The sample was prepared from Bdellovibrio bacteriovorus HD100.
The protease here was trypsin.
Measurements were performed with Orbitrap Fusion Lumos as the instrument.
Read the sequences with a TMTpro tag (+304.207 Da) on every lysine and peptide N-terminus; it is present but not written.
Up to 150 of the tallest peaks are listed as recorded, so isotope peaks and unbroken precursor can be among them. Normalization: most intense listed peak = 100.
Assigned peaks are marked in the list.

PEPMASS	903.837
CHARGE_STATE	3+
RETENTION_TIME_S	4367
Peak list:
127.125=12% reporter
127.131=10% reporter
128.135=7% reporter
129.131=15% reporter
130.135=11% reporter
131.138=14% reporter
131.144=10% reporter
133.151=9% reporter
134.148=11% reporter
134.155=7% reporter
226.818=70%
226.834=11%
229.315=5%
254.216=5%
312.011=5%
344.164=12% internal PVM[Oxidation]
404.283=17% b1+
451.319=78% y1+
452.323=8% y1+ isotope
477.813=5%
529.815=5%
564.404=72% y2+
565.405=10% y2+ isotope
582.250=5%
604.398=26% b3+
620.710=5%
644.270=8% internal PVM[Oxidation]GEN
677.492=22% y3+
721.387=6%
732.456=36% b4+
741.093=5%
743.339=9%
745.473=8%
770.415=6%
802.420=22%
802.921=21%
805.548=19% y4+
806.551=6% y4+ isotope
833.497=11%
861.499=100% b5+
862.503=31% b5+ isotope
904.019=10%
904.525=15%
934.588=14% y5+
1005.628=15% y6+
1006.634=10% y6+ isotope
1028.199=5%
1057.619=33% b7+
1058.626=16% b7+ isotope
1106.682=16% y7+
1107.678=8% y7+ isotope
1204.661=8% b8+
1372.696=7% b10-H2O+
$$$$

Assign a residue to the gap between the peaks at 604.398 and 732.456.
Gap of 128.058 observed, consistent with residue mass 128.059 for glutamine (Q).

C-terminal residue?
That is lysine (K).

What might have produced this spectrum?
VTVQEPVM[Oxidation]GENVTAEQLIK
Match confidence: very strong, 99%

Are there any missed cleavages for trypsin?
Count: 0.

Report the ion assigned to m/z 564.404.
That's y2+ at m/z 564.404, in other words the last 2 residues (IK), charge 1+.

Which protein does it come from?
Thiosulfate sulfurtransferase (sseA, Q6MKQ0), residues 22 to 40.